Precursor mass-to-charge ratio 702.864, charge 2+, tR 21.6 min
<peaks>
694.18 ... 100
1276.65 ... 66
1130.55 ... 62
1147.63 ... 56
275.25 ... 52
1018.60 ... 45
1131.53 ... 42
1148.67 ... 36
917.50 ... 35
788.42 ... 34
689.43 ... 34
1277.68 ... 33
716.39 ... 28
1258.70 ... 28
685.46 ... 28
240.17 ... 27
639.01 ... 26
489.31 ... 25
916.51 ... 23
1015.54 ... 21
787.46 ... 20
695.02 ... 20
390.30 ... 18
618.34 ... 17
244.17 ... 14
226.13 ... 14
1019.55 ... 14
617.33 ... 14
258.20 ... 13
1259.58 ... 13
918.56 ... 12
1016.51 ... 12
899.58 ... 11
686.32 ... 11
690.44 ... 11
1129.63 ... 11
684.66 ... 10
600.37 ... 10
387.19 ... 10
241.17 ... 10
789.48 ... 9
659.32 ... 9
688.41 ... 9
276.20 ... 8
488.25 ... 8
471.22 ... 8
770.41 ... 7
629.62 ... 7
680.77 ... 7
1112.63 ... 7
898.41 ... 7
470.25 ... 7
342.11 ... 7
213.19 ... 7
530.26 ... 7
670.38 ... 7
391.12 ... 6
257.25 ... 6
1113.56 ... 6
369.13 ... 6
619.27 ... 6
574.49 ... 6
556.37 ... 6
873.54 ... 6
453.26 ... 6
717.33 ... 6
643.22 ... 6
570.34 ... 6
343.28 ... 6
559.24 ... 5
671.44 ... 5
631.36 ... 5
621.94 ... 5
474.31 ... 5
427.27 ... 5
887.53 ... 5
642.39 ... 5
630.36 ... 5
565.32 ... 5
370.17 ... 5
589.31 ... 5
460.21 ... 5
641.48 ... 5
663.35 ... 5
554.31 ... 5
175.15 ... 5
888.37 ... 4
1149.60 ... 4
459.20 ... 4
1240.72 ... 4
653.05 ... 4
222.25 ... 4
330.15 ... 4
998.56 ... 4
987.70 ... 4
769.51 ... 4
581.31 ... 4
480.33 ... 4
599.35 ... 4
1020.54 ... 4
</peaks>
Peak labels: y2 +KK = 275.25 | y3 +D = 390.30 | y4 +V = 489.31 | y5 +E = 618.34 | y6 +A = 689.43 | y7 +V = 788.42 | y8 +E = 917.50 | y9 +T = 1018.60 | y10 +E = 1147.63 | y11 +E = 1276.65 | y11^2 = 639.01 | b2 +KE = 258.20 | b3 +E = 387.19 | b4 +T = 488.25 | b5 +E = 617.33 | b6 +V = 716.39 | b7 +A = 787.46 | b8 +E = 916.51 | b9 +V = 1015.54 | b10 +D = 1130.55 | b11 +K = 1258.70 | y2-H2O = 257.25 | y10-H2O = 1129.63 | b2-H2O = 240.17 | b3-H2O = 369.13 | b4-H2O = 470.25 | b4-NH3 = 471.22 | b5-H2O = 599.35 | b7-H2O = 769.51 | b8-H2O = 898.41 | b9-NH3 = 998.56 | b10-H2O = 1112.63 | b11-H2O = 1240.72 | a4 = 460.21 | a5 = 589.31 | a6 = 688.41 | b5-NH3 or y5-H2O = 600.37 | y8-H2O or b8-NH3 = 899.58 | p-H2O^2 = 694.18 | y3+i = 391.12 | y5+i = 619.27 | y6+i = 690.44 | b6+i = 717.33 | y7+i = 789.48 | y8+i = 918.56 | b9+i = 1016.51 | y9+i = 1019.55 | b10+i = 1131.53 | y10+i = 1148.67 | b11+i = 1259.58 | y11+i = 1277.68
Leading candidate: KEETEVAEVDKK, near certain
Mods: none; Formula: C59H101N15O24; Calculated mass: 1403.7144 Da; Backbone bonds with an ion: 11 of 11; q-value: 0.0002; Stretches of unproven order: none

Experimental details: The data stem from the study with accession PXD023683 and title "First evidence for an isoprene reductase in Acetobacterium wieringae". Sample details: organism: enrichment culture (Acetobacterium wieringae and Comamonas sp.); material: cells; medium: H2/bicarbonate minimal medium; treatment: no isoprene; time: 10 days. The peptides result from digestion with trypsin. Measured on Orbitrap Fusion Lumos (HCD). Fragment tolerance: 0.5 m/z.